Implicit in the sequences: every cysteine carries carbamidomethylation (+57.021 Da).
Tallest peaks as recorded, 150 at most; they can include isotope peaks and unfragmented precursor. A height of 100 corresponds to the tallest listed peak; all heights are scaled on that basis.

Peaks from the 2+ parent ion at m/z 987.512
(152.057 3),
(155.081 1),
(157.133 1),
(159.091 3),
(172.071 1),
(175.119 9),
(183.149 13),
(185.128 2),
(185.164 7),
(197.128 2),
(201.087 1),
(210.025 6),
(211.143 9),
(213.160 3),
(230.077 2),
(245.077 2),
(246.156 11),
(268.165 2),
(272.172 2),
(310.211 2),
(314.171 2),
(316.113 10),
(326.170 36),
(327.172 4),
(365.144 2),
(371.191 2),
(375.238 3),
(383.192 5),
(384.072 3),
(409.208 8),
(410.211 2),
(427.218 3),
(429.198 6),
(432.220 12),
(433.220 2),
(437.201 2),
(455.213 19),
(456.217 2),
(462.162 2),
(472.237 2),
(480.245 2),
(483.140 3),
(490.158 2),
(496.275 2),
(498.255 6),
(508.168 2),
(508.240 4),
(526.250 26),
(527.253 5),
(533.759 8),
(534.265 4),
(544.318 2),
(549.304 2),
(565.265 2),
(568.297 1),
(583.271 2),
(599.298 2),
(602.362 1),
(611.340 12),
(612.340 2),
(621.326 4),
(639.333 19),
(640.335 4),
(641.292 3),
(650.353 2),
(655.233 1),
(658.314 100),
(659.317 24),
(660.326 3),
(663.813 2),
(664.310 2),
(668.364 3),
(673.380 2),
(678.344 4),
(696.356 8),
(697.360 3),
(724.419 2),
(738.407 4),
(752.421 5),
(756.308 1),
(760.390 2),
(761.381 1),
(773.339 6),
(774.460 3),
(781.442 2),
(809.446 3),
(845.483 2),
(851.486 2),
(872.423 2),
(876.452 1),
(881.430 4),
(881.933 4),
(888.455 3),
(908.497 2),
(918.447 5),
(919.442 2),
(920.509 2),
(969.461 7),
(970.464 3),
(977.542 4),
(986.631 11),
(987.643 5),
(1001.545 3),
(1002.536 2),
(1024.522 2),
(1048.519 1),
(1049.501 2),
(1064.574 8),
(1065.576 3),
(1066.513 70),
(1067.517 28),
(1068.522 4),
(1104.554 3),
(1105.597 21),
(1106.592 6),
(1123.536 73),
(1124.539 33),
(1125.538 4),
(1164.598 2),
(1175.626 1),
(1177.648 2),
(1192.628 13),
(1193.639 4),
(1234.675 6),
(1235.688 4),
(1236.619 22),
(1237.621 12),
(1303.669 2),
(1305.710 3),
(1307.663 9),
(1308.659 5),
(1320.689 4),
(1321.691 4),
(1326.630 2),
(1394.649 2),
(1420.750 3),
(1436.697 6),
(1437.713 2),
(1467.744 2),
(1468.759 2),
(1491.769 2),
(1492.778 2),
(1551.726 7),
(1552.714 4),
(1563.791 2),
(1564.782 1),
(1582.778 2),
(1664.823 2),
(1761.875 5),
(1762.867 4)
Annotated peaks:
  175.119 y1
  246.156 y2
  432.220 y4
  658.314 y6
  773.339 y7
  969.461 y9
  1066.513 y10
  533.759 y10++
  1123.536 y11
  1236.619 y12
  1307.663 y13
  1436.697 y14
  1551.726 y15
  1664.823 y16
  1761.875 y17
  881.430 y17++
  213.160 b2
  310.211 b3
  738.407 b7
  851.486 b8
  908.497 b9
  641.292 y6-NH3
  756.308 y7-NH3
  1049.501 y10-NH3
  185.164 a2
  155.081 int. GP
  157.133 int. AL-CO
  183.149 int. PL-CO
  185.128 int. AL
  197.128 int. VP
  201.087 int. EA
  211.143 int. PL
  245.077 int. DE
  268.165 int. LGP
  314.171 int. EAL
  316.113 int. DEA
  326.170 int. PLD
  371.191 int. EALG
  409.208 int. PPVD
  429.198 int. LDEA
  455.213 int. PLDE
  526.250 int. PLDEA
  639.333 int. PLDEAL
  327.172 int. PLD isotope
  410.211 int. PPVD isotope
  433.220 y4 isotope
  456.217 int. PLDE isotope
  527.253 int. PLDEA isotope
  534.265 y10++ isotope
  640.335 int. PLDEAL isotope
  659.317 y6 isotope
  660.326 y6 2nd isotope
  881.933 y17++ isotope
  970.464 y9 isotope
  1067.517 y10 isotope
  1068.522 y10 2nd isotope
  1124.539 y11 isotope
  1125.538 y11 2nd isotope
  1237.621 y12 isotope
  1308.659 y13 isotope
  1762.867 y17 isotope
Candidate: LVPLDEALGPPVDPEGEAR - 99%
Modifications: none
Formula: C87H140N22O30
Theoretical neutral mass: 1973.0106 Da
Bond coverage: 14 of 18
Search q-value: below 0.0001
From protein: Uncharacterized protein (SPO1735, Q5LSN2)
Observed mass: 1973.009 Da
Stretches of unproven order: L1-V2, P11-V12, P14-E15, G16-E17

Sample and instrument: The study's record names Alteromonas macleodii and Ruegeria pomeroyi DSS-3. Experimental condition: strain: DSS-3; material: cells; medium: glucose + acetate. The protease here was trypsin. Instrument: Orbitrap Fusion.